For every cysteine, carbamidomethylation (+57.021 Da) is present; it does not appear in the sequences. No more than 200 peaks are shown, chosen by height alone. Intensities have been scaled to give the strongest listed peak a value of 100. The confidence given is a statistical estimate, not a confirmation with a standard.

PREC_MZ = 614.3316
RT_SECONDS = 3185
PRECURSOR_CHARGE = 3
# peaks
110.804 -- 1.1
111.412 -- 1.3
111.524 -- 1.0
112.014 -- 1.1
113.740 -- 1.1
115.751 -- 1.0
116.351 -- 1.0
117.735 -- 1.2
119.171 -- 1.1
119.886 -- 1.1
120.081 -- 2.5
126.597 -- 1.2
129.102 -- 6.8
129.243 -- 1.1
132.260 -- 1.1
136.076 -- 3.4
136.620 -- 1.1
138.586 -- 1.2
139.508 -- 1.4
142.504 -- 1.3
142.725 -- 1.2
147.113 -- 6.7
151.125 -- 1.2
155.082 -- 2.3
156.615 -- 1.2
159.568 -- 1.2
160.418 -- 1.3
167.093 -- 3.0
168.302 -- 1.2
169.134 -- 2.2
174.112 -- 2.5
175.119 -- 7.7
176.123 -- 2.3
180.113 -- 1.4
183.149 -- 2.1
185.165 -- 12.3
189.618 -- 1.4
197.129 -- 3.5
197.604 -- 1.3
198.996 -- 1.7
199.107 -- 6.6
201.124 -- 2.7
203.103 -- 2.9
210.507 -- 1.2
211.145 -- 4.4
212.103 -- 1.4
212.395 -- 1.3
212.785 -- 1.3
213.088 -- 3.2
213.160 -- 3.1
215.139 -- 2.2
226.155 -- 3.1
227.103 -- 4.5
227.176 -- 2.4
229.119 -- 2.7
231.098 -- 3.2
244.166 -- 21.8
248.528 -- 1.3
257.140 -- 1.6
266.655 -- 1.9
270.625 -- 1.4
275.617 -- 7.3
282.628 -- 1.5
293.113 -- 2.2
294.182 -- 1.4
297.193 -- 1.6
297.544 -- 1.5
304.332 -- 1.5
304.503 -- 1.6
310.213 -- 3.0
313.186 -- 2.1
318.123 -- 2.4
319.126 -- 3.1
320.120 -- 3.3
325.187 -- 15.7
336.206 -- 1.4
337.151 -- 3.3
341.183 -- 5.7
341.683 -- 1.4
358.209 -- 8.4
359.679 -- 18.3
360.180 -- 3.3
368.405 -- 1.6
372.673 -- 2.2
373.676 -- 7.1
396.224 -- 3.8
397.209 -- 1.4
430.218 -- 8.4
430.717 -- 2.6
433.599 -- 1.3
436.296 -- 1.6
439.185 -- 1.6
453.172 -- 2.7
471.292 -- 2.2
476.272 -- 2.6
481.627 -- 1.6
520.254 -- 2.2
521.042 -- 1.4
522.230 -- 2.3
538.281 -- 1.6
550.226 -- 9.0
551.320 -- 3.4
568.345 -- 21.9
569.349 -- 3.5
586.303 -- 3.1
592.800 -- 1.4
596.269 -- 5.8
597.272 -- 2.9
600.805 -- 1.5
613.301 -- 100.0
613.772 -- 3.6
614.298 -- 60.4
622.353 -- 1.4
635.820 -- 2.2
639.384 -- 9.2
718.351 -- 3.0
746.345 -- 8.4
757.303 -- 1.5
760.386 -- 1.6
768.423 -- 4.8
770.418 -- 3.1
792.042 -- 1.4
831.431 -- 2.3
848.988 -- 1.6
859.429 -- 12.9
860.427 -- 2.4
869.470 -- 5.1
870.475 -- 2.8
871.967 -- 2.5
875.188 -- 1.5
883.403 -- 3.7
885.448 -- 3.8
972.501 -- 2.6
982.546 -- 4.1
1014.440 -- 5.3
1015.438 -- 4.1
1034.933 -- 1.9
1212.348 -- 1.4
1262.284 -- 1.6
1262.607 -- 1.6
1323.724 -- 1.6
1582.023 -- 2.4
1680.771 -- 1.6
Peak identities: 129.102: y1-18; 147.113: y1; 226.155: y2-18; 244.166: y2; 325.187: internal PLN; 341.183: y3-17; 358.209: y3; 373.676: b6^2+; 396.224: internal APLN; 430.218: b7^2+; 430.717: b7^2+ M+1; 471.292: y4; 551.320: y5-17; 568.345: y5; 569.349: y5 M+1; 592.800: b10-18^2+; 622.353: y6-17; 639.384: y6; 718.351: a6; 746.345: b6; 768.423: y7; 831.431: a7; 859.429: b7; 860.427: b7 M+1; 869.470: y8; 870.475: y8 M+1; 982.546: y9
Candidate: (+43.01)-PEEHPILLTEAPLNPK (prob. 99%)
PTMs: carbamylation on the N-terminus
Elemental formula: C83H133N21O26
Precursor mass error: -0.1 ppm
Intensity explained: 29%
Bond coverage: 10 of 15
Neutral mass: 1839.973 Da

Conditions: Origin (species): Homo sapiens. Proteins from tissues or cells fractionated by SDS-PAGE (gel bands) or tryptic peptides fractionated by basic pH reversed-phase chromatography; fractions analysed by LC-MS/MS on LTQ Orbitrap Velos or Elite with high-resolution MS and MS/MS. Recorded for this sample: clinical group: histologically normal; time: adult; material: urinary bladder; extract: basic reversed-phase peptide fractionation; method: basic reversed-phase fractionation, LTQ Orbitrap Elite; fraction: 06. The fragments were produced by HCD.